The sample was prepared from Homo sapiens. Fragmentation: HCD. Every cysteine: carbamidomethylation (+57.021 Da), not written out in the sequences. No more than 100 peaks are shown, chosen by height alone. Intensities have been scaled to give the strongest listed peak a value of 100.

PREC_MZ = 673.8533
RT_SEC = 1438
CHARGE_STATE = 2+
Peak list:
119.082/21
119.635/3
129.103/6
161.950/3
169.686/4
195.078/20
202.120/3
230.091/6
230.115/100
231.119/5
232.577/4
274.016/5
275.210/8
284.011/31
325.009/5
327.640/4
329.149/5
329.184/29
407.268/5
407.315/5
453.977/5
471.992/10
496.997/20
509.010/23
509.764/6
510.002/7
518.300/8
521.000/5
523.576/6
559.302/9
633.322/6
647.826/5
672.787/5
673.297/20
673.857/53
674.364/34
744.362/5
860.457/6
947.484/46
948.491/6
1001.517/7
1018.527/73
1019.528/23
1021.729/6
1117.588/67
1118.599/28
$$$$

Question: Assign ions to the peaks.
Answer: y2 = 275.210, y4 = 518.300, y5 = 633.322, y7 = 860.457, y8 = 947.484, y9 = 1018.527, y9++ = 509.764, y10 = 1117.588, y10++ = 559.302, b2 = 230.115, b3 = 329.184, y1-H2O = 129.103, y6-NH3 = 744.362, a2 = 202.120, parent++ = 673.857, b2 iso1 = 231.119, parent++ iso1 = 674.364, y8 iso1 = 948.491, y9 iso1 = 1019.528, y10 iso1 = 1118.599

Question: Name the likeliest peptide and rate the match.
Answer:
#1 TQVASVQDQDKK (high, 99%)

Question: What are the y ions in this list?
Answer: y2, y4, y5, y7, y8, y9 and y10.